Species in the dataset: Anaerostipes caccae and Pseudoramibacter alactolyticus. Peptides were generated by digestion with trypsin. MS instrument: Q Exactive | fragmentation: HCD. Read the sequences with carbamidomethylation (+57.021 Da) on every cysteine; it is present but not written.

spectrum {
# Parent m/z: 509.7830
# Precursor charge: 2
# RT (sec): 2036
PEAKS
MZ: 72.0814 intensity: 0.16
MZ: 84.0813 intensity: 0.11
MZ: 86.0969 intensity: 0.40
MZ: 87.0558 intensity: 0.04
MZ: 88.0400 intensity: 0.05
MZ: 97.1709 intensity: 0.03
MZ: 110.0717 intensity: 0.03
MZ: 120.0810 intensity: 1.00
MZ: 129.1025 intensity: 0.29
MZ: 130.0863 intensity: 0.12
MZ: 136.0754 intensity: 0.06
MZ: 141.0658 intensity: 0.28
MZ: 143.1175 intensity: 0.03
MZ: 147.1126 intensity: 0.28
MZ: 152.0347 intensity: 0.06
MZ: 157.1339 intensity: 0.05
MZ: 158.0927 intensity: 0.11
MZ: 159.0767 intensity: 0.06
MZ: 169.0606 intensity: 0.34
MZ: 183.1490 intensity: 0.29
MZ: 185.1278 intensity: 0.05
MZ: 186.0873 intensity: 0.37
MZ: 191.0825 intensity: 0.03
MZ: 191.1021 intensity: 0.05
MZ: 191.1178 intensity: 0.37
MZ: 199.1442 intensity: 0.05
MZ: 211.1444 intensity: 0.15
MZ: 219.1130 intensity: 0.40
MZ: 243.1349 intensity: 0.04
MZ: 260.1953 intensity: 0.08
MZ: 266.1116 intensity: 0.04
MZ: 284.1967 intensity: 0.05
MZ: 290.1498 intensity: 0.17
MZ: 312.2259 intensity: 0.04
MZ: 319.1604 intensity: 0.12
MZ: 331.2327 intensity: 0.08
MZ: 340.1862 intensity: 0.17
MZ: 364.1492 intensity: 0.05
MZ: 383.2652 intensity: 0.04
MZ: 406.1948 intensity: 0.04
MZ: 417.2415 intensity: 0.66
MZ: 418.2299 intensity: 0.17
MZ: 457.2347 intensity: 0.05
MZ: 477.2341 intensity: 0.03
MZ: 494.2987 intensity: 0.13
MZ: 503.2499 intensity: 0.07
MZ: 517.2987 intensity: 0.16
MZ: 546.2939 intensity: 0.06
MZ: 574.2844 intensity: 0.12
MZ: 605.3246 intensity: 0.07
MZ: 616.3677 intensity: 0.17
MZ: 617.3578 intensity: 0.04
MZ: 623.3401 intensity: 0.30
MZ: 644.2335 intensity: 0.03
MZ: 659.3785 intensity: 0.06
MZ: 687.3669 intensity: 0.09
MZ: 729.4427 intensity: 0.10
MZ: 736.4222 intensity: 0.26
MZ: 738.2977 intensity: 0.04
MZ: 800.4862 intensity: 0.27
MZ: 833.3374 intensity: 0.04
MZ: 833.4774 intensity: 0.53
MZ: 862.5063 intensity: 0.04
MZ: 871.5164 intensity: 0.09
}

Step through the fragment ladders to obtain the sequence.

The neutral mass of the precursor (m/z 509.7830, 2+) is 1017.551 Da.

The y series goes from the C-terminus, and its starting value is water plus a proton (19.018):
y1 147.1126: +128.0948 = K
y2 260.1953: +113.0827 = L/I
y3 331.2327: +71.0374 = A
y4 494.2987: +163.0660 = Y
y5 623.3401: +129.0414 = E
y6 736.4222: +113.0821 = L/I
y7 833.4774: +97.0552 = P
Between the last y ion and the whole peptide (MH+): 185.08 = perhaps A + N, or G + Q (order unknown)

Result: [gap 185.08]PLEYALK, incomplete where a mass is shown. Leu and Ile weigh the same, so both are written L.

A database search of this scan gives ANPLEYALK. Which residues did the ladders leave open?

185.08: AN, 185.080 by calculation
Its calculated mass is 1017.549 Da, and the precursor gives 1017.551.

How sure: 99%
Annotated peaks: 84.0813 imm K-NH3, 86.0969 imm L/I, 87.0558 imm N, 129.1025 y1-H2O, 130.0863 y1-NH3, 136.0754 imm Y, 147.1126 y1, 158.0927 a2, 169.0606 b2-NH3, 186.0873 b2, 260.1953 y2, 266.1116 b3-NH3, 331.2327 y3, 340.1862 int PLE, 364.1492 int EYA, 406.1948 int LEY, 417.2415 y7++, 477.2341 int LEYA, 494.2987 y4, 503.2499 int PLEY, 574.2844 int PLEYA, 605.3246 y5-H2O, 623.3401 y5, 687.3669 int PLEYAL, 736.4222 y6, 833.4774 y7
Further peaks fit a co-eluting peptide: FAALVVVGDK/2 at m/z 509.80, with 219.1130 b2, 290.1498 b3, 319.1604 y3, 418.2299 y4, 517.2987 y5, 616.3677 y6, 800.4862 y8